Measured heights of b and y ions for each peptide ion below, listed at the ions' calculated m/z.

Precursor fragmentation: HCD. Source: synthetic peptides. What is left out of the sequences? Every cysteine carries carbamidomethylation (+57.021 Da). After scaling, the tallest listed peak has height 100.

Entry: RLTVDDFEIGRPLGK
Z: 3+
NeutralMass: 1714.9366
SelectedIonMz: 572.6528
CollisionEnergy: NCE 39
mass: [147.113,186.124,204.134,270.192,314.200,370.742,371.240,414.271,435.264,470.309,570.372,585.336,627.394,651.844,700.362,740.478,756.912,785.423,847.431,869.520,976.473,1016.589]
I: [9,4,10,3,1,5,9,10,1,9,2,25,46,4,100,35,2,2,17,15,16,2]
label: ["y1","b3^2+","y2","b2","y6^2+","y7^2+","b3","y4","y8^2+","b4","y5","b5","y6","b11^2+","b6","y7","b13^2+","b14^2+","b7","y8","b8","y9"]

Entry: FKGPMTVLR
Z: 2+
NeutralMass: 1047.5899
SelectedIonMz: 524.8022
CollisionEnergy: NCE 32
mass: [175.119,276.171,333.192,358.710,387.271,451.268,488.319,619.360,716.412,773.434,901.529]
I: [4,14,3,3,1,20,3,3,16,100,2]
label: ["y1","b2","b3","y6^2+","y3","y8^2+","y4","y5","y6","y7","y8"]

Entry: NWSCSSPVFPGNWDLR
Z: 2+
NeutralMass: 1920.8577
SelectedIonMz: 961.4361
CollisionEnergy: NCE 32
mass: [175.119,288.203,301.130,388.162,403.230,589.309,722.256,760.374,857.426,1004.495,1103.563,1200.616,1287.648,1374.680,1534.711,1621.743]
I: [13,43,41,12,8,4,4,6,100,40,4,94,27,24,15,23]
label: ["y1","y2","b2","b3","y3","y4","b6","y6","y7","y8","y9","y10","y11","y12","y13","y14"]

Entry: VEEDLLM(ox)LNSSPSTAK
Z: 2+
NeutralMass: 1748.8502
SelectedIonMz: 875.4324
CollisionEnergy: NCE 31
mass: [147.113,218.150,229.118,319.198,358.161,406.230,473.188,503.282,526.258,586.272,590.314,677.346,699.356,791.389,846.391,904.473,1051.509,1164.593,1277.677,1392.704,1521.746]
I: [12,14,67,10,25,4,35,100,4,12,28,30,10,62,6,66,63,42,10,8,7]
label: ["y1","y2","b2","y3","b3","y4","b4","y5","y10^2+","b5","y6","y7","b6","y8","b7","y9","y10","y11","y12","y13","y14"]

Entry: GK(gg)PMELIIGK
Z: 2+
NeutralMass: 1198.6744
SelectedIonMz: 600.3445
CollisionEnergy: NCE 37
mass: [147.113,204.134,300.167,317.218,430.302,442.239,450.765,543.386,672.429,770.387,803.470,883.471,900.522]
I: [23,33,36,33,20,2,14,18,15,3,14,4,100]
label: ["y1","y2","b2","y3","y4","b7^2+","y8^2+","y5","y6","b6","y7","b7","y8"]

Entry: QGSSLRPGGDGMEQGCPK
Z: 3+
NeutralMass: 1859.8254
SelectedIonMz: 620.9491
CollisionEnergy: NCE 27
mass: [147.113,186.087,244.166,273.119,295.142,359.663,404.196,425.183,453.694,461.218,589.276,616.755,629.337,694.806,718.319,751.348,794.864,838.380,849.359,866.891,906.381,1232.503]
I: [3,20,60,3,9,11,11,11,6,66,80,63,6,63,100,37,43,66,6,57,20,6]
label: ["y1","b2","y2","b3","y5^2+","y6^2+","y3","y7^2+","y8^2+","y4","y5","y12^2+","b6","y13^2+","y6","y14^2+","y15^2+","y16^2+","y7","y17^2+","y8","y12"]

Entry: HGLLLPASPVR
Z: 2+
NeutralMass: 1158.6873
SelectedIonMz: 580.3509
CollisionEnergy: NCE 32
mass: [175.119,195.088,274.187,308.172,313.685,371.240,421.256,458.272,529.309,534.340,626.362,739.446,852.530,965.614,1022.636]
I: [15,51,18,37,1,6,39,3,2,33,100,34,35,25,42]
label: ["y1","b2","y2","b3","y6^2+","y3","b4","y4","y5","b5","y6","y7","y8","y9","y10"]

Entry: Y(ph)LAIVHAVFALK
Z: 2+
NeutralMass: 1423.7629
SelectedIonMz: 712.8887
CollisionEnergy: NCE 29
mass: [147.113,260.197,331.234,357.121,393.237,428.158,442.771,478.302,499.313,534.832,541.242,547.775,577.371,583.294,591.374,640.311,648.408,777.370,785.467,848.407,884.535,947.475,997.619,1068.656,1094.543,1165.581,1278.665]
I: [32,19,14,58,10,84,12,23,19,60,25,6,11,3,15,10,25,16,78,13,100,21,41,33,19,41,29]
label: ["y1","y2","y3","b2","y7^2+","b3","y8^2+","y4","y9^2+","y10^2+","b4","b9^2+","y5","b10^2+","y11^2+","b5","y6","b6","y7","b7","y8","b8","y9","y10","b9","b10","b11"]

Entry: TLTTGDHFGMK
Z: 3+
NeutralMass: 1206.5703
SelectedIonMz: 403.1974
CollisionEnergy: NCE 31
mass: [147.113,215.139,278.153,310.155,335.175,367.668,396.179,446.703,482.243,497.227,531.240,619.302,734.329,791.350,892.398,993.446]
I: [47,42,13,10,32,7,25,56,54,12,2,46,15,100,32,4]
label: ["y1","b2","y2","y5^2+","y3","y6^2+","y7^2+","y8^2+","y4","y9^2+","b10^2+","y5","y6","y7","y8","y9"]

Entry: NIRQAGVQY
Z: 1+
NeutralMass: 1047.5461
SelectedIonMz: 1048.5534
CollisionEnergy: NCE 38
mass: [228.134,310.140,384.235,512.294,583.331,640.353,739.421,821.426,867.480,934.510]
I: [73,15,100,24,10,15,22,13,24,9]
label: ["b2","y2","b3","b4","b5","b6","b7","y7","b8","y8"]

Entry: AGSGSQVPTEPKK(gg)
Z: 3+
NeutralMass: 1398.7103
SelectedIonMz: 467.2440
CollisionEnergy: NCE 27
mass: [129.066,216.098,243.655,261.156,273.119,360.151,389.251,407.227,456.761,486.303,488.210,564.306,587.278,615.346,636.333,664.844,716.394,813.446,912.515]
I: [10,11,4,3,7,7,2,61,6,40,22,1,10,9,2,2,16,100,3]
label: ["b2","b3","y3^2+","y1","b4","b5","y2","y6^2+","y7^2+","y3","b6","y9^2+","b7","y4","y11^2+","y12^2+","y5","y6","y7"]